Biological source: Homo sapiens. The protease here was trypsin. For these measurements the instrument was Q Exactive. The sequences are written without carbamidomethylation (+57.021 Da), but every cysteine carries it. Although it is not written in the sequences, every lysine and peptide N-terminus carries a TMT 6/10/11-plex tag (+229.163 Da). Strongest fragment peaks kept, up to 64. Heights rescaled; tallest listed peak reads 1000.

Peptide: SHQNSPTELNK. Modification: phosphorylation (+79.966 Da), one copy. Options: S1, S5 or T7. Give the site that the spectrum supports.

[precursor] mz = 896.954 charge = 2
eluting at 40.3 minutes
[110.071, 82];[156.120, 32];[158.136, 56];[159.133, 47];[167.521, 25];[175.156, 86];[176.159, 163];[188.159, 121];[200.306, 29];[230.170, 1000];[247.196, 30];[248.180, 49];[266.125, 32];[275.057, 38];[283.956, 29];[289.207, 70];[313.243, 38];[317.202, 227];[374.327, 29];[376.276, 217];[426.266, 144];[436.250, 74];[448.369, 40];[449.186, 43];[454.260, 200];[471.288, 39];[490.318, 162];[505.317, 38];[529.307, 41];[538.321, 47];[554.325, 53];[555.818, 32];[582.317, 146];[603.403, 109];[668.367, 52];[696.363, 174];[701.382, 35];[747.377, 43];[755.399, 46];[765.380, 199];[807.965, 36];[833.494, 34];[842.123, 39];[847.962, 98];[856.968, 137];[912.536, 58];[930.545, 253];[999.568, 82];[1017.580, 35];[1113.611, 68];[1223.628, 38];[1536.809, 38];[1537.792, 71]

Take y5 at 833.494 and y6 at 930.545: this evidence fits S5 and not T7. The ions b1 at 317.202, b2 at 454.260 and b4 at 696.363 fit S5 and not S1. SHQNS[Phospho]PTELNK, with S5 as the site.

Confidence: very high, 99%
Assignments: imm H = 110.071, whole tag = 230.170, internal HQ = 266.125, a1 = 289.207, b1 = 317.202, y1 = 376.276, a2 = 426.266, b2-H2O = 436.250, b2 = 454.260, y2 = 490.318, a3 = 554.325, b3 = 582.317, y3 = 603.403, a4 = 668.367, b4 = 696.363, b5-H3PO4 = 765.380, y5 = 833.494, precursor-H3PO4++ = 847.962, y6-H2O = 912.536, y6 = 930.545, y7-H3PO4 = 999.568, y8-H3PO4 = 1113.611